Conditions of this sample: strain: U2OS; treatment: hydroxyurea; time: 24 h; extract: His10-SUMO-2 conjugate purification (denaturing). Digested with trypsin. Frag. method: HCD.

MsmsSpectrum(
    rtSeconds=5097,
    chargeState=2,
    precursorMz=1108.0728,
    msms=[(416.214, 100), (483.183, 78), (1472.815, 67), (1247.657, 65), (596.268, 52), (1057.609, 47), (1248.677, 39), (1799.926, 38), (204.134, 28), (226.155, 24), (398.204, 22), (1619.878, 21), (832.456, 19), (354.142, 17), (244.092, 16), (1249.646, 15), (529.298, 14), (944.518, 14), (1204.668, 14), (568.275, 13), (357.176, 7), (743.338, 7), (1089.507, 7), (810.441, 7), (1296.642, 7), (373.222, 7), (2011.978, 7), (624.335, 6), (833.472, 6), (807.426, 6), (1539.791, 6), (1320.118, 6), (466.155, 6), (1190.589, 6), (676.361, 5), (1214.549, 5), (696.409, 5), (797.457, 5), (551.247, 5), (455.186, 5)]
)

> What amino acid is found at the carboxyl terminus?
Lysine, i.e. K.

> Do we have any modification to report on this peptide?
Reportable modification: yes; cyclisation to pyroglutamate on the N-terminus.

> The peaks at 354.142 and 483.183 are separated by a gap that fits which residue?
The residue matching the gap of 129.041 is glutamate (E), residue mass 129.043.

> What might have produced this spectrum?
(pyro)-QQNEIFPKPPLYTFLPDGK (prob. 99%)

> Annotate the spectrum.
y2+ (204.134), y4+ (416.214), y5+ (529.298), y6+ (676.361), y11+ (1247.657), y11++ (624.335), y13+ (1472.815), y14+ (1619.878), y14++ (810.441), b3+ (354.142), b4+ (483.183), b5+ (596.268), b6+ (743.338), b13+ (1539.791), b15+ (1799.926), b17+ (2011.978), y4-H2O+ (398.204), b4-NH3+ (466.155), a4+ (455.186), a5+ (568.275), PK internal (226.155), NE internal (244.092), NEI internal (357.176), FPK internal (373.222), PKPPLY internal (696.409)

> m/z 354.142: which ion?
It is b3+ at m/z 354.142: the first 3 residues (QQN), charge 1+.

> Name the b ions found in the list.
b3, b4, b5, b6, b13, b15 and b17.

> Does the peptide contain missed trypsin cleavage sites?
Count: 0.